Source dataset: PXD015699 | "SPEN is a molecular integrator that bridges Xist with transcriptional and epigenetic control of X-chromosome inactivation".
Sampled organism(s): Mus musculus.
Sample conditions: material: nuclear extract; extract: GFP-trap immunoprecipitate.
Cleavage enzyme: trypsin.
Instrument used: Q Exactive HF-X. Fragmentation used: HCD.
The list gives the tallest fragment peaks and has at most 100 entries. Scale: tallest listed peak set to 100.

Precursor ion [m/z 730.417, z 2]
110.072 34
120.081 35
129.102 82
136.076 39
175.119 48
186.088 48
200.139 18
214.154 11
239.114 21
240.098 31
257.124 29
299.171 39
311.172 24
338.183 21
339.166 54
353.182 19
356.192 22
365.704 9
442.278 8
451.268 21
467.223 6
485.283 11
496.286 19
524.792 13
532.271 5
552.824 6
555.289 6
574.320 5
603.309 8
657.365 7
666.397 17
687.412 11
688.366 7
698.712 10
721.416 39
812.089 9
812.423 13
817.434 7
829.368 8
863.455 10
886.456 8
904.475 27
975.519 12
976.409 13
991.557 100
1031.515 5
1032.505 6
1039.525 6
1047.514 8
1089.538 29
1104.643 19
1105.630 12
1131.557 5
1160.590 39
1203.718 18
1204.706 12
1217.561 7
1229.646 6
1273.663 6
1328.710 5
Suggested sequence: QQVLPLDSIYRK (0.90)
PTMs: none
Calculated mass: 1458.8195 Da
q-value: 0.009
Observed mass: 1458.819 Da
Stretches of unproven order: P5-D7, S8-R11
Peak annotations:
mz,ion
666.397,y5
991.557,y8
496.286,y8++
1104.643,y9
552.824,y9++
1203.718,y10
257.124,b2
356.192,b3
657.365,b11++
129.102,y1-H2O
239.114,b2-H2O
240.098,b2-NH3
338.183,b3-H2O
339.166,b3-NH3
451.268,b4-H2O
863.455,b8-H2O
721.416,precursor-H2O++
136.076,imm Y